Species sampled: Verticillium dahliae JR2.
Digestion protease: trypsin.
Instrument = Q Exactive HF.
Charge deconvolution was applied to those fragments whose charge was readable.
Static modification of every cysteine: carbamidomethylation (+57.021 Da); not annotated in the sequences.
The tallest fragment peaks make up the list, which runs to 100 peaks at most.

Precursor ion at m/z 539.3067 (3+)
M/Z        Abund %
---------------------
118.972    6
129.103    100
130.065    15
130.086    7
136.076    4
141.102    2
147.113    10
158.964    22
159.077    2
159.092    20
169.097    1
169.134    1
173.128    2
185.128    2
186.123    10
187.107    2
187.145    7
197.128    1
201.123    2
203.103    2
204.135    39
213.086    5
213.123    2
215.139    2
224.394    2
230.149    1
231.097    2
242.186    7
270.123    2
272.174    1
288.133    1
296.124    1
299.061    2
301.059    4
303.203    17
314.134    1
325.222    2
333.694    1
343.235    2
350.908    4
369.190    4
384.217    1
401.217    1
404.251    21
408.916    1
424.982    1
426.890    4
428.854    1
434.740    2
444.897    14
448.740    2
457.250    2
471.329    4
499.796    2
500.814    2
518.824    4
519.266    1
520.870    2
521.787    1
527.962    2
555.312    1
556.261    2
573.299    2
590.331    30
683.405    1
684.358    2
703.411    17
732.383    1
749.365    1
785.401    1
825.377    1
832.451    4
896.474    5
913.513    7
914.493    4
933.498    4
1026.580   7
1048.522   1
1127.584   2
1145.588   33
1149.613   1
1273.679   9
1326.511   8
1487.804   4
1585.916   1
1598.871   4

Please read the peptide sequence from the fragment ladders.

Precursor (3+) at m/z 539.3067: neutral mass 1614.898 Da.

For the y series, read from the C-terminus and start from water plus a proton (19.018):
y1 147.113: +128.095 = K
y2 204.135: +57.022 = G
y3 303.203: +99.068 = V
y4 404.251: +101.048 = T
y5 590.331: +186.080 = W
y6 703.411: +113.080 = L/I
y7 832.451: +129.040 = E
y8 933.498: +101.047 = T
y9 1048.522: +115.024 = D
y10 1145.588: +97.066 = P
y11 1273.679: +128.091 = K
y13 1487.804: +214.125 = maybe L/I + T; order not shown
Gap between the last y ion and the whole peptide (MH+): 128.10 = K

b fragments, read from the N-terminus, starting with one proton (1.007):
b2 230.149: +229.142 = maybe K + T; order not shown
b3 343.235: +113.086 = L/I
b4 471.329: +128.094 = K
b6 683.405: +212.076 = maybe D + P; order not shown
b8 913.513: +230.108 = maybe E + T, or M + V; order not shown
b9 1026.580: +113.067 = L/I

Between the cleavages of b 230.149 and y 1487.804, by the precursor mass: 101.04 = T

With a calculated mass of 1614.898 Da, KTLKPDTEIWTVGK is the matched peptide. Telling L from I takes more than these masses.

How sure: very strong, 99%
Peak assignments:
129.103 → y1-H2O
130.086 → y1-NH3
147.113 → y1
159.092 → imm. W
173.128 → internal TV-CO
186.123 → y2-H2O
187.107 → y2-NH3
187.145 → internal TL-CO
197.128 → internal TL-H2O
201.123 → internal TV
203.103 → internal TE-CO
204.135 → y2
213.086 → internal PD
213.123 → b2-NH3
215.139 → internal TL
230.149 → b2
231.097 → internal TE
242.186 → internal LK
270.123 → internal WT-H2O
288.133 → internal WT
296.124 → internal PDT-H2O
303.203 → y3
314.134 → internal PDT
325.222 → b3-H2O
333.694 → b6-NH3^2+
343.235 → b3
384.217 → b7-NH3^2+
401.217 → internal IWT
404.251 → y4
448.740 → b8-NH3^2+
457.250 → b8^2+
471.329 → b4
556.261 → internal PDTEI
573.299 → y10^2+
590.331 → y5
683.405 → b6
703.411 → y6
832.451 → y7
896.474 → b8-NH3
913.513 → b8
933.498 → y8
1026.580 → b9
1048.522 → y9
1127.584 → y10-H2O
1145.588 → y10
1273.679 → y11
1487.804 → y13